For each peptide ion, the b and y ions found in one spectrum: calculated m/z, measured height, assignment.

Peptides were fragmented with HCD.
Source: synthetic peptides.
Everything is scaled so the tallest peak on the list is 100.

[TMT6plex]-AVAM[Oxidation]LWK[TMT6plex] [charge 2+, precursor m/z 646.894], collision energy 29
BEGIN PEAKS
301.207 ... 75 "b1"
376.276 ... 62 "y1"
400.276 ... 100 "b2"
471.313 ... 62 "b3"
562.355 ... 75 "y2"
618.348 ... 50 "b4"
675.439 ... 38 "y3"
731.432 ... 50 "b5"
822.474 ... 25 "y4"
893.512 ... 50 "y5"
917.512 ... 38 "b6"
992.580 ... 50 "y6"
END PEAKS

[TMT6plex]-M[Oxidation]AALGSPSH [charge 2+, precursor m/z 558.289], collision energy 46
BEGIN PEAKS
156.077 ... 100 "y1"
243.109 ... 17 "y2"
340.162 ... 13 "y3"
377.206 ... 6 "b1"
427.194 ... 2 "y4"
448.243 ... 11 "b2"
484.215 ... 1 "y5"
519.280 ... 16 "b3"
597.299 ... 1 "y6"
632.364 ... 5 "b4"
689.385 ... 9 "b5"
776.417 ... 3 "b6"
END PEAKS

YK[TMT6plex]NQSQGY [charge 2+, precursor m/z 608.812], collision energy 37
BEGIN PEAKS
182.081 ... 37 "y1"
239.103 ... 15 "y2"
367.161 ... 4 "y3"
382.219 ... 10 "b4(2+)"
425.735 ... 15 "b5(2+)"
518.275 ... 2 "b7(2+)"
521.328 ... 100 "b2"
635.371 ... 61 "b3"
763.430 ... 54 "b4"
850.462 ... 33 "b5"
978.521 ... 7 "b6"
1035.542 ... 4 "b7"
1053.553 ... 2 "y7"
END PEAKS

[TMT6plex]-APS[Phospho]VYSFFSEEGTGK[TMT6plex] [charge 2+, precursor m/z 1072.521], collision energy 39
BEGIN PEAKS
301.207 ... 100 "b1"
376.276 ... 46 "y1"
398.260 ... 6 "b2"
433.297 ... 30 "y2"
534.345 ... 14 "y3"
591.366 ... 37 "y4"
720.409 ... 21 "y5"
849.452 ... 10 "y6"
936.484 ... 21 "y7"
1083.552 ... 14 "y8"
1230.620 ... 6 "y9"
1317.652 ... 9 "y10"
1480.716 ... 5 "y11"
END PEAKS

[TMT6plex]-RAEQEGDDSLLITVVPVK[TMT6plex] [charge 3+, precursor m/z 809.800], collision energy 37
BEGIN PEAKS
286.702 ... 9 "y3(2+)"
376.276 ... 35 "y1"
386.271 ... 2 "b1"
422.230 ... 2 "b5(2+)"
475.344 ... 10 "y2"
508.254 ... 11 "b7(2+)"
565.767 ... 27 "b8(2+)"
572.397 ... 100 "y3"
586.351 ... 2 "b3"
609.283 ... 27 "b9(2+)"
665.825 ... 36 "b10(2+)"
671.465 ... 23 "y4"
722.367 ... 29 "b11(2+)"
770.534 ... 5 "y5"
778.910 ... 7 "b12(2+)"
829.433 ... 4 "b13(2+)"
843.452 ... 1 "b5"
871.581 ... 8 "y6"
984.665 ... 2 "y7"
1015.501 ... 2 "b7"
1130.528 ... 3 "b8"
1217.560 ... 3 "b9"
1330.644 ... 3 "b10"
1443.728 ... 3 "b11"
END PEAKS

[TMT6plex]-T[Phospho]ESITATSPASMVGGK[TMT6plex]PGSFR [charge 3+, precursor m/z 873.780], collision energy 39
BEGIN PEAKS
175.119 ... 81 "y1"
322.187 ... 13 "y2"
409.219 ... 11 "y3"
411.184 ... 32 "b1"
466.241 ... 11 "y4"
517.801 ... 16 "y8(2+)"
540.227 ... 12 "b2"
563.294 ... 100 "y5"
567.335 ... 13 "y9(2+)"
627.259 ... 14 "b3"
632.855 ... 16 "y10(2+)"
676.371 ... 31 "y11(2+)"
711.890 ... 7 "y12(2+)"
740.343 ... 13 "b4"
760.416 ... 54 "y13(2+)"
803.932 ... 21 "y14(2+)"
854.456 ... 16 "y15(2+)"
889.975 ... 11 "y16(2+)"
912.428 ... 9 "b6"
940.499 ... 17 "y17(2+)"
977.573 ... 14 "y7"
1034.594 ... 81 "y8"
1040.557 ... 8 "y19(2+)"
1133.663 ... 37 "y9"
1264.703 ... 17 "y10"
1351.735 ... 25 "y11"
1422.772 ... 19 "y12"
1519.825 ... 46 "y13"
1606.857 ... 18 "y14"
1707.905 ... 9 "y15"
END PEAKS

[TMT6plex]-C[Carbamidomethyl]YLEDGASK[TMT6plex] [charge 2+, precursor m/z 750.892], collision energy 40
BEGIN PEAKS
376.276 ... 30 "y1"
390.201 ... 100 "b1"
463.308 ... 23 "y2"
534.345 ... 9 "y3"
553.264 ... 48 "b2"
591.366 ... 59 "y4"
666.348 ... 22 "b3"
706.393 ... 12 "y5"
795.391 ... 17 "b4"
835.436 ... 11 "y6"
910.418 ... 28 "b5"
948.520 ... 5 "y7"
967.439 ... 10 "b6"
END PEAKS

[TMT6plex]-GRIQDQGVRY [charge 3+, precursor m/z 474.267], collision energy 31
BEGIN PEAKS
182.081 ... 31 "y1"
222.150 ... 14 "b2(2+)"
400.235 ... 100 "b5(2+)"
464.264 ... 10 "b6(2+)"
492.775 ... 46 "b7(2+)"
494.272 ... 39 "y4"
542.309 ... 42 "b8(2+)"
556.377 ... 13 "b3"
620.360 ... 9 "b9(2+)"
622.331 ... 75 "y5"
737.358 ... 23 "y6"
865.416 ... 8 "y7"
984.542 ... 9 "b7"
END PEAKS

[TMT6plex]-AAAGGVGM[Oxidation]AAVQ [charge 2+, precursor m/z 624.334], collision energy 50
BEGIN PEAKS
147.076 ... 33 "y1"
246.145 ... 5 "y2"
301.207 ... 15 "b1"
372.244 ... 16 "b2"
443.282 ... 14 "b3"
500.303 ... 16 "b4"
557.324 ... 100 "b5"
656.393 ... 19 "b6"
713.414 ... 72 "b7"
860.450 ... 1 "b8"
END PEAKS

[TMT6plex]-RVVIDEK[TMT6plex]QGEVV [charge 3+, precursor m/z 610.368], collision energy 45
BEGIN PEAKS
118.086 ... 16 "y1"
193.639 ... 17 "b1(2+)"
217.155 ... 15 "y2"
243.174 ... 6 "b2(2+)"
292.708 ... 9 "b3(2+)"
349.250 ... 7 "b4(2+)"
386.271 ... 20 "b1"
406.763 ... 100 "b5(2+)"
471.285 ... 15 "b6(2+)"
485.340 ... 6 "b2"
584.408 ... 12 "b3"
649.913 ... 18 "b7(2+)"
697.492 ... 9 "b4"
713.943 ... 12 "b8(2+)"
742.453 ... 16 "b9(2+)"
806.975 ... 11 "b10(2+)"
812.519 ... 54 "b5"
941.562 ... 18 "b6"
END PEAKS